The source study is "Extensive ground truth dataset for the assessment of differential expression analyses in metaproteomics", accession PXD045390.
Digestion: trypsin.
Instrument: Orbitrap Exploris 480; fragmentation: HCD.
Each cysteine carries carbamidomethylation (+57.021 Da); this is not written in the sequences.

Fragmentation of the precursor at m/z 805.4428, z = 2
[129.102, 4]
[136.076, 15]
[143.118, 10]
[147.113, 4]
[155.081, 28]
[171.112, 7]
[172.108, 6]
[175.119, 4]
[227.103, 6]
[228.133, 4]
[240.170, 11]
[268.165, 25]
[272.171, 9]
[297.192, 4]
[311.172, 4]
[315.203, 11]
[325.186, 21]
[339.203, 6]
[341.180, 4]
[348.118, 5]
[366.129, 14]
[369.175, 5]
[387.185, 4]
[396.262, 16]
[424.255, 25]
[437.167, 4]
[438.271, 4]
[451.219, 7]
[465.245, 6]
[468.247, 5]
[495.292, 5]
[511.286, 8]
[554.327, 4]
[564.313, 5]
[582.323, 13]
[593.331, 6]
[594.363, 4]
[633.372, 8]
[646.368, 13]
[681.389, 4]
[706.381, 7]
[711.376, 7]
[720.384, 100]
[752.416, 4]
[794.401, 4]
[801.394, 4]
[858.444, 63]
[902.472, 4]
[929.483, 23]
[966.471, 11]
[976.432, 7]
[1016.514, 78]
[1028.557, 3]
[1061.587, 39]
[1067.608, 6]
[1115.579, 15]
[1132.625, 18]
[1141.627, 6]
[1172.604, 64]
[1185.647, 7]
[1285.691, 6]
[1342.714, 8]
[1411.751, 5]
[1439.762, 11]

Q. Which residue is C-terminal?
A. Residue: arginine (R).

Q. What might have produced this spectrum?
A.
1) AVPGIGVSAPDFNLPR, 0.99

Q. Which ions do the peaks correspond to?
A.
- 175.12: y1
- 272.17: y2
- 646.37: y5
- 858.44: y7
- 929.48: y8
- 465.25: y8++
- 1016.51: y9
- 1115.58: y10
- 1172.60: y11
- 1285.69: y12
- 1342.71: y13
- 1439.76: y14
- 720.38: y14++
- 171.11: b2
- 268.17: b3
- 325.19: b4
- 438.27: b5
- 495.29: b6
- 594.36: b7
- 681.39: b8
- 711.38: y14-H2O++
- 143.12: a2
- 240.17: a3
- 297.19: a4
- 155.08: PG internal
- 228.13: NL internal
- 424.26: PGIGV internal
- 511.29: PGIGVS internal

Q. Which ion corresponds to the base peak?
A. The signal at m/z 720.384 corresponds to y14++, namely the last 14 residues (PGIGVSAPDFNLPR), charge 2+.

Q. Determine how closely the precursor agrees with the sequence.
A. Calculation gives m/z 805.4385, hence an error of +5.4 ppm.

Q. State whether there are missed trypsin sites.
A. Zero missed sites.